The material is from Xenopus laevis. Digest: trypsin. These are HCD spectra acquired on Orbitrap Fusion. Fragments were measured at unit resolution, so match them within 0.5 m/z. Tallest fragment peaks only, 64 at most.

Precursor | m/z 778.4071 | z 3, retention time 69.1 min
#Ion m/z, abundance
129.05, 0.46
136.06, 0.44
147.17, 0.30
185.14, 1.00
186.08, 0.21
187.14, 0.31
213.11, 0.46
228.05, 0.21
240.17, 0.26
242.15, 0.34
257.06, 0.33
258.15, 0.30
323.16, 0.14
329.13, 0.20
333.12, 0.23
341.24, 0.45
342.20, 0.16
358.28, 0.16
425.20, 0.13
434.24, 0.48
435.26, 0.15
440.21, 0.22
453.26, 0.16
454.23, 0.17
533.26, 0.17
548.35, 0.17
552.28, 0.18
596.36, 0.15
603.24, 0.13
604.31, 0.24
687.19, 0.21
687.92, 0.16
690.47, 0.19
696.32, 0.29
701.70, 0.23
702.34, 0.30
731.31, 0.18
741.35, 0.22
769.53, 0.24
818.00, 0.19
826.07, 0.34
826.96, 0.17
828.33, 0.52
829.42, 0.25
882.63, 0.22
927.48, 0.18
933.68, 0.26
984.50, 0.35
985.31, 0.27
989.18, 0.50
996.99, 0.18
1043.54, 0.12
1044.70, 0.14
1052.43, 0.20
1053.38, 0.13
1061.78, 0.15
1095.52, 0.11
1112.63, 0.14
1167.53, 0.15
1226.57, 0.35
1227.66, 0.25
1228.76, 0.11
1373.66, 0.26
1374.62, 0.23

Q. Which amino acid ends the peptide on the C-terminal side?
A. Residue: lysine (K).

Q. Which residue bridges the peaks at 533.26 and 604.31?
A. The match is alanine (A): gap 71.05, residue mass 71.04.

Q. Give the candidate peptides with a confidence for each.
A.
1) VLQQTLNYFNQGVSHAVTWK | very high, 99%

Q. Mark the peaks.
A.
ion	m/z
y1-H2O+	129.05
imm. Y	136.06
y1+	147.17
a2+	185.14
b2+	213.11
b3-H2O+	323.16
y2+	333.12
b3+	341.24
y3+	434.24
y3+ M+1	435.26
y4+	533.26
b5-H2O+	552.28
y5+	604.31
y12++	687.19
y6+	741.35
y14++	826.07
y7+	828.33
y7+ M+1	829.42
y15++	882.63
y8+	927.48
y9+	984.50
y9+ M+1	985.31
y17++	996.99
y10-NH3+	1095.52
y10+	1112.63
y11+	1226.57
y11+ M+1	1227.66
y12+	1373.66
y12+ M+1	1374.62

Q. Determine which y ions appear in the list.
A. y1, y2, y3, y4, y5, y6, y7, y8, y9, y10, y11, y12, y14, y15 and y17.

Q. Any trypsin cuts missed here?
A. No missed cleavages.